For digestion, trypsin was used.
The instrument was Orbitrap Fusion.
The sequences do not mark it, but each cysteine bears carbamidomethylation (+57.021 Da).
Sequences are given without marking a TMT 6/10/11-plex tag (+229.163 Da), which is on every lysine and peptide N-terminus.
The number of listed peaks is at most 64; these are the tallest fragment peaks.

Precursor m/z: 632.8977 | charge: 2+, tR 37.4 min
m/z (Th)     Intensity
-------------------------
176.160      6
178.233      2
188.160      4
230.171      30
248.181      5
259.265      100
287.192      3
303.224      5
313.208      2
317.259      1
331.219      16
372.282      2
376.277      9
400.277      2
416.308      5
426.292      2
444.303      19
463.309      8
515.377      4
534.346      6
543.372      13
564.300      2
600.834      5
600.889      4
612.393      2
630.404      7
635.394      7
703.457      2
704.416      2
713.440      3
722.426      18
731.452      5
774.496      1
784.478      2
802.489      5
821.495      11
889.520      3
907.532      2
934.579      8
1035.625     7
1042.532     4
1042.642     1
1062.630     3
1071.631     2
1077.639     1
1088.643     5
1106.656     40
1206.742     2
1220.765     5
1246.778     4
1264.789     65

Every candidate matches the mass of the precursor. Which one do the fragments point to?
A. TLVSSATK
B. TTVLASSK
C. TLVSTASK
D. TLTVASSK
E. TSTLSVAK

Option C. Number of matched b and y ions: 10 for A, 6 for B, 14 for C, 8 for D and 4 for E.

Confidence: confident
Interpreted peaks: 230.171 [cleaved tag]; 303.224 [a(1)]; 331.219 [b(1)]; 376.277 [y(1)]; 416.308 [a(2)]; 426.292 [b(2)-H2O]; 444.303 [b(2)]; 463.309 [y(2)]; 515.377 [a(3)]; 534.346 [y(3)]; 543.372 [b(3)]; 612.393 [b(4)-H2O]; 630.404 [b(4)]; 635.394 [y(4)]; 703.457 [a(5)]; 704.416 [y(5)-H2O]; 713.440 [b(5)-H2O]; 722.426 [y(5)]; 731.452 [b(5)]; 774.496 [a(6)]; 784.478 [b(6)-H2O]; 802.489 [b(6)]; 821.495 [y(6)]; 889.520 [b(7)]; 934.579 [y(7)]; 1264.789 [precursor]